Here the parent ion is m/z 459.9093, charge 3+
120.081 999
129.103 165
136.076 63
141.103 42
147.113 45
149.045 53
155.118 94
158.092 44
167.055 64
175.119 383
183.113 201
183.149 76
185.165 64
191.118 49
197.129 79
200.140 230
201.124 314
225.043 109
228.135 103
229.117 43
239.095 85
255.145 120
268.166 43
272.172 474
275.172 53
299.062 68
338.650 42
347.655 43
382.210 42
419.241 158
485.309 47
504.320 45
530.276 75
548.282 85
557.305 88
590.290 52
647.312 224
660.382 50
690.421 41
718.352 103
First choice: NILTAFAGESQAR
Est. probability: 0.90
Modifications: none
Formula: C59H96N18O20
Theoretical neutral mass: 1376.7048 Da
Mass error: +0.9 ppm
Explained intensity: 41%
Bond coverage: 5 of 12
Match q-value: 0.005
Neutral mass: 1376.706 Da
Order not shown by the fragments: N1-I2, L3-F6, E9-A12
Annotation:
| m/z | ion |
|---|---|
| 175.119 | y1 |
| 590.290 | y5 |
| 647.312 | y6 |
| 718.352 | y7 |
| 228.135 | b2 |
| 158.092 | y1-NH3 |
| 200.140 | a2 |
| 120.081 | imm F |

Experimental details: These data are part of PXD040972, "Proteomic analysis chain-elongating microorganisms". A chain-elongating enrichment culture dominated by Clostridium kluyveri was grown in batch bioreactors with ethanol as the only substrate (or with added acetate or butyrate) to test whether the catabolic stoichiometry shifts, for example to direct ethanol-to-hexanoate conversion. Whole-cell shotgun proteomics compared biomass from the inoculum with samples taken at the start of later metabolic phases of the ethanol-only batch, each injected in technical replicate. Sample conditions: organism: Clostridium kluyveri-dominated enrichment culture; material: cell pellet; medium: mineral medium. enzyme=trypsin. Peptides were fragmented with HCD and the spectra were recorded on Q Exactive.